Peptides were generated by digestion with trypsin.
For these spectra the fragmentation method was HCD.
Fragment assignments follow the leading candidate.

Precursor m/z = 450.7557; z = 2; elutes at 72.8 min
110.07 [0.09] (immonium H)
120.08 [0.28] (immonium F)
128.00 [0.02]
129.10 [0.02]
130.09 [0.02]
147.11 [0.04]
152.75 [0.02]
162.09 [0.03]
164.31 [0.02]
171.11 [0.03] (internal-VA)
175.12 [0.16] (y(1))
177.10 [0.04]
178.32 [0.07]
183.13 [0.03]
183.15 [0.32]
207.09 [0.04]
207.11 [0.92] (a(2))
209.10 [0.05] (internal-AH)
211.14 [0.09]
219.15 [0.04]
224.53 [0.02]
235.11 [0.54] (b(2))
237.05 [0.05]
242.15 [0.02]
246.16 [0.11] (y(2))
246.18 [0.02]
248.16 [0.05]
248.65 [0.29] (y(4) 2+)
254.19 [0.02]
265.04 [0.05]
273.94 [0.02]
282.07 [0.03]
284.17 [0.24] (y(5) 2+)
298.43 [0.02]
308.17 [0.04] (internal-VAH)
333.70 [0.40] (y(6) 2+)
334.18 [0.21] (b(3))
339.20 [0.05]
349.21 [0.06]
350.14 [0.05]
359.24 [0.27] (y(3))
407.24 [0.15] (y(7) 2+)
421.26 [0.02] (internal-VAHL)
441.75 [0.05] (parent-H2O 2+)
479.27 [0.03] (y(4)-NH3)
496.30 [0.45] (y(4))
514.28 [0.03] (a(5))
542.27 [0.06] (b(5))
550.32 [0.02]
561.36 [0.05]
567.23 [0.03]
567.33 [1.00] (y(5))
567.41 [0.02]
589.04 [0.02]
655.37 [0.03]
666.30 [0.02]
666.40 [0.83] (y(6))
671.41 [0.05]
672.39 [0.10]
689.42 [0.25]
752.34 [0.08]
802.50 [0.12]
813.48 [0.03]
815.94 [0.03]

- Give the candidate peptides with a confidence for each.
  SFVAHLAR
Probability: 0.99
Next best: none